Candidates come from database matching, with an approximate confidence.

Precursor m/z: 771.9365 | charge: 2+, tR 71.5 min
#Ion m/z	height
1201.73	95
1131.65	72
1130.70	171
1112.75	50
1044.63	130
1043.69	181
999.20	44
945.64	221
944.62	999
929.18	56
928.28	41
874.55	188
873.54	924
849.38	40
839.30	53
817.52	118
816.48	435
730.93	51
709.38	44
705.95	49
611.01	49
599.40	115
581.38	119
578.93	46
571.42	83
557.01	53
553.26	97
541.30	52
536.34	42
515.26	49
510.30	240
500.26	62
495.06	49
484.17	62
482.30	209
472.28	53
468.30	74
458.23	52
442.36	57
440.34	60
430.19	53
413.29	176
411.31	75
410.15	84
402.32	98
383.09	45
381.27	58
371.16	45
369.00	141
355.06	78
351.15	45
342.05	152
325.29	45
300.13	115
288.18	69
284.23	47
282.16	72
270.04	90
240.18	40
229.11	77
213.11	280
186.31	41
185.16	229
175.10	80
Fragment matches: y1 = 175.10, a2 = 185.16, b2 = 213.11, y2 = 288.18, y3 = 402.32, b4 = 413.29, a5 = 472.28, b5-H2O = 482.30, b5 = 500.26, y4 = 515.26, a6 = 571.42, b6-H2O = 581.38, b6 = 599.40, b8-H2O = 709.38, y7 = 816.48, y7 13C = 817.52, y8 = 873.54, y8 13C = 874.55, y9 = 944.62, y9 13C = 945.64, y10 = 1043.69, y10 13C = 1044.63, y11-H2O = 1112.75, y11 = 1130.70, y11 13C = 1131.65, y12 = 1201.73
Peptide: IVEASVAGPGFINLR (confident, 99%)
Modified residues: none
Formula: C70H115N19O20
Protein: Arginine--tRNA ligase (argS, A9W7L3)
Location: 79-93
Organism: Methylorubrum extorquens
Residues the ladder does not order: I1-V2, P9-F11

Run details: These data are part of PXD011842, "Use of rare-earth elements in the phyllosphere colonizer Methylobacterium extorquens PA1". The sample analysed here came from Methylorubrum extorquens PA1. Recorded for this sample: strain: PA1; material: bacterial cells. The peptides come from proteins digested with trypsin. Instrument: Orbitrap Fusion, HCD. Fragment tolerance: 0.5 m/z.